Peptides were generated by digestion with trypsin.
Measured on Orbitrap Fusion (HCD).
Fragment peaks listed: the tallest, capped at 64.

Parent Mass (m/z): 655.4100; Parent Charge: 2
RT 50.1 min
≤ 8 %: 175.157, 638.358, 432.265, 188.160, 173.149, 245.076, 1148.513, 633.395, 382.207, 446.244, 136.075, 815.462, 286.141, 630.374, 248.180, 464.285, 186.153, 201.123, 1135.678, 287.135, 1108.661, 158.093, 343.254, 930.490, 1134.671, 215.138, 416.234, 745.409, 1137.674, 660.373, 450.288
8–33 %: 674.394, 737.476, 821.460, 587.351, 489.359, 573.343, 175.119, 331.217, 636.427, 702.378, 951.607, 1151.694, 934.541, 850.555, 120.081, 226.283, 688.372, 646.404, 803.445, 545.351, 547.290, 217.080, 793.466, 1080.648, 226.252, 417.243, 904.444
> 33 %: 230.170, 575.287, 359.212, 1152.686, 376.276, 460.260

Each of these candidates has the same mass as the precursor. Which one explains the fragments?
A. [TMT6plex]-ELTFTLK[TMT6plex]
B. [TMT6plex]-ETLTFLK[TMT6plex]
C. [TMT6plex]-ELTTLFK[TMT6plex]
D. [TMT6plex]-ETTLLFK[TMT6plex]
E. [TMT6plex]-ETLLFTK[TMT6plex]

Answer: B
Ion types: b and y; matched: 8 for A, 12 for B, 8 for C, 8 for D and 8 for E.

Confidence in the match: 0.99
Annotated peaks: 376.276 -> y1, 489.359 -> y2, 636.427 -> y3, 737.476 -> y4, 850.555 -> y5, 951.607 -> y6, 359.212 -> b1, 460.260 -> b2, 573.343 -> b3, 674.394 -> b4, 821.460 -> b5, 934.541 -> b6, 803.445 -> b5-18, 331.217 -> a1, 432.265 -> a2, 545.351 -> a3, 793.466 -> a5, 646.404 -> p-18^2, 215.138 -> int(TL), 120.081 -> imm. F, 230.170 -> tag ion